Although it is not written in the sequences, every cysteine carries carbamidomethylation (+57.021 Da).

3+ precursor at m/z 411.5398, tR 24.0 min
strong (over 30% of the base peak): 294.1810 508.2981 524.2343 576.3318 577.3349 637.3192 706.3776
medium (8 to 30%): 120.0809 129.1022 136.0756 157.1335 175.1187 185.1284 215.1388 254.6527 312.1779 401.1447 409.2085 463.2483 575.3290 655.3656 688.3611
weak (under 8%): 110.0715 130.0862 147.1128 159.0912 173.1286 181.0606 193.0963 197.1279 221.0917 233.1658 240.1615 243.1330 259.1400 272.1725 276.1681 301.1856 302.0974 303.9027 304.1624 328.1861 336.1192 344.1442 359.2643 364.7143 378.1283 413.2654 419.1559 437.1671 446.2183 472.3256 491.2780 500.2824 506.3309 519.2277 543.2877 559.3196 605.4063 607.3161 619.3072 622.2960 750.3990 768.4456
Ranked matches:
1) EDGYLFPVHR | 0.99
Error: -0.8 ppm
Explained intensity: 22%
Backbone bonds with an ion: 6 of 9
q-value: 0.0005
Protein match: Galactokinase (PPAR00522_LOCUS5636, A0A7S0UU43)
Protein positions: 369-378
Measured neutral mass: 1231.598 Da
Residues the ladder does not order: E1-G3, P7-V8
Annotation: 175.1187: y1, 312.1779: y2, 508.2981: y4, 254.6527: y4++, 655.3656: y5, 328.1861: y5++, 768.4456: y6, 302.0974: b3, 336.1192: internal-DGY, 110.0715: Imm-H, 120.0809: Imm-F, 136.0756: Imm-Y

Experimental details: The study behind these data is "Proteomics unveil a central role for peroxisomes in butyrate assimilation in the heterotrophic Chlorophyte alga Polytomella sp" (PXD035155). Derived from Polytomella sp. SAG 198.80. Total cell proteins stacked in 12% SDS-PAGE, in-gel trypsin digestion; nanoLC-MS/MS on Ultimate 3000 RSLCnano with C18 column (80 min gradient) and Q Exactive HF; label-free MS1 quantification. Sample conditions: strain: SAG 198.80; material: cells; medium: HAP medium with acetate (1 gC/L); time: exponential growth phase. Protease for the digest: trypsin. Measured on Q Exactive HF.